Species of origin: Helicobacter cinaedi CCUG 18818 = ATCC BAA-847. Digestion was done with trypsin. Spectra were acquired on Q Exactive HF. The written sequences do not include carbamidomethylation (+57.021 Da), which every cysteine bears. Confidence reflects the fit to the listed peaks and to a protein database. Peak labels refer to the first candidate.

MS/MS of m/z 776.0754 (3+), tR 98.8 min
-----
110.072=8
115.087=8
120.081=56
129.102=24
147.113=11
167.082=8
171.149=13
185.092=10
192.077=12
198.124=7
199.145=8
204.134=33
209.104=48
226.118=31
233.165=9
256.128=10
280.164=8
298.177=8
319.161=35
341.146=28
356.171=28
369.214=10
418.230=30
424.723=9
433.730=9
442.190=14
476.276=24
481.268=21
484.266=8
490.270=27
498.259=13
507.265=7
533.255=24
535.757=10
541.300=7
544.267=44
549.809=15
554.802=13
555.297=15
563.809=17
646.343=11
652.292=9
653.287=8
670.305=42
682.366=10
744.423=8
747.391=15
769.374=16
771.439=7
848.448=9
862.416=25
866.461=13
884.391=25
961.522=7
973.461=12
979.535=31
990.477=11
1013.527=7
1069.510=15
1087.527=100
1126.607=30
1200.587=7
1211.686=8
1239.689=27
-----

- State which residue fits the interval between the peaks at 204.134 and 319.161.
  Difference 115.027, in line with asparagine (N) with deamidation (residue mass 115.027).

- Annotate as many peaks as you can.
    110.072 imm(H)
  120.081 imm(F)
  129.102 y1-H2O
  147.113 y1
  167.082 int. PS-H2O
  185.092 int. PS
  198.124 int. PQ-CO
  204.134 y2
  209.104 b2
  226.118 int. PQ
  280.164 int. PSI-H2O
  298.177 int. PSI
  319.161 y3
  341.146 int. PQD
  356.171 b3
  418.230 y4
  424.723 b8-H2O^2
  433.730 b8^2
  442.190 int. PQDT
  481.268 b9-H2O^2
  484.266 b4
  490.270 b9^2
  533.255 y5
  535.757 y10-NH3^2
  544.267 y10^2
  554.802 b10-H2O^2
  555.297 b10-NH3^2
  563.809 b10^2
  646.343 y6
  670.305 int. PQDTLD
  682.366 b6
  747.391 y7
  848.448 b8-H2O
  862.416 y8
  866.461 b8
  961.522 b9-H2O
  979.535 b9
  990.477 y9
  1069.510 y10-H2O
  1087.527 y10
  1126.607 b10
  1211.686 a11
  1239.689 b11

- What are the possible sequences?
  * AHFKPTPSIFLPQDTLDVN[+0.9840]GK (prob. 99%)

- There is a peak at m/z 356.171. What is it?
  Identity of m/z 356.171: b3 - the first 3 residues (AHF), charge 1+.

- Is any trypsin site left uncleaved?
  No missed sites.